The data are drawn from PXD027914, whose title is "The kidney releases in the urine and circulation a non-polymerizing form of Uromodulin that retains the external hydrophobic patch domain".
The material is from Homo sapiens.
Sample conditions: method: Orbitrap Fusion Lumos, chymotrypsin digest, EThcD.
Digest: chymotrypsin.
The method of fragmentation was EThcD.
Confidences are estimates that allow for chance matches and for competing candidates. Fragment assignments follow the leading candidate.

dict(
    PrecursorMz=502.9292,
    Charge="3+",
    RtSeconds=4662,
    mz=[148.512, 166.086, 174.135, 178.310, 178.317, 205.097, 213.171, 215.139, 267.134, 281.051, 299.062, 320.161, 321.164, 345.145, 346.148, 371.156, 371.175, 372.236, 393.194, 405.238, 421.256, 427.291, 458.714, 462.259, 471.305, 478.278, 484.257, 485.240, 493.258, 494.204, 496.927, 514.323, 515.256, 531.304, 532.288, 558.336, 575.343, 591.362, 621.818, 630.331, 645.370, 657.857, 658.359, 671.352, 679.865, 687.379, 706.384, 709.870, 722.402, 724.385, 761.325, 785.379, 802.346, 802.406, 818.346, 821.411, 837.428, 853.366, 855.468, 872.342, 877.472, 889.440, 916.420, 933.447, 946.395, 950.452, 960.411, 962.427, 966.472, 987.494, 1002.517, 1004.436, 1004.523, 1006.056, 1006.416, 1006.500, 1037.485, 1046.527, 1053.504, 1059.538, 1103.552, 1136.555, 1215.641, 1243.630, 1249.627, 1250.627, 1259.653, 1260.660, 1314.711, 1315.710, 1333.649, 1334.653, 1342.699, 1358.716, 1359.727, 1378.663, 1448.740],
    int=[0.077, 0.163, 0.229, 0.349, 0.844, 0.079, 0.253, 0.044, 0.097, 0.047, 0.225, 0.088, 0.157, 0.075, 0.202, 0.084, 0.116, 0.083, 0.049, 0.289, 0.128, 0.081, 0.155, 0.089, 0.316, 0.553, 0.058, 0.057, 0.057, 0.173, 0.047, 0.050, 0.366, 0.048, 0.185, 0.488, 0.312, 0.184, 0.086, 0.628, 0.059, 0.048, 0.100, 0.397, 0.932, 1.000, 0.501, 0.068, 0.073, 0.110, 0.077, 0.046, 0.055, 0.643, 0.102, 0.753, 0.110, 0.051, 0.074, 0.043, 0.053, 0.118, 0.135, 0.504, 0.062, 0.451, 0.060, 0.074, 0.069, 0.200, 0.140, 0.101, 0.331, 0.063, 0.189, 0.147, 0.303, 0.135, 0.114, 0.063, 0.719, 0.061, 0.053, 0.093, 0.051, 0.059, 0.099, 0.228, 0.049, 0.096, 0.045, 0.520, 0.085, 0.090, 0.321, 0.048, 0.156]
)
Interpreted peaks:
- 166.09: y1 +F
- 421.26: y3 +RV
- 478.28: y4 +G
- 591.36: y5 +L
- 722.40: y6 +M
- 837.43: y7 +D
- 966.47: y8 +E
- 1053.50: y9 +S
- 1249.63: y11 +PV
- 405.24: z3 +RVF
- 462.26: z4 +G
- 575.34: z5 +L
- 706.38: z6 +M
- 821.41: z7 +D
- 950.45: z8 +E
- 1037.49: z9 +S
- 1136.56: z10 +V
- 1334.65: z12 +TP
- 785.38: b7
- 393.19: b7²⁺
- 916.42: b8 +M
- 458.71: b8²⁺
- 515.26: b9²⁺ +L
- 621.82: b11²⁺ +GR
- 671.35: b12²⁺ +V
- 174.14: c1 +R
- 372.24: c3 +TP
- 471.31: c4 +V
- 558.34: c5 +S
- 687.38: c6 +E
- 802.41: c7 +D
- 933.45: c8 +M
- 1046.53: c9 +L
- 1103.55: c10 +G
- 1259.65: c11 +R
- 630.33: c11²⁺
- 1358.72: c12 +V
- 679.87: c12²⁺
- 1333.65: y12-NH3
- 496.93: p-H2O³⁺
- 1250.63: y11 iso1
Peptide call: RTPVSEDMLGRVF - very strong, 99%
Modifications: none
Monoisotopic mass: 1505.7660 Da
Explained intensity: 63%
Cleavages seen: 12 of 12
Order taken from the database: none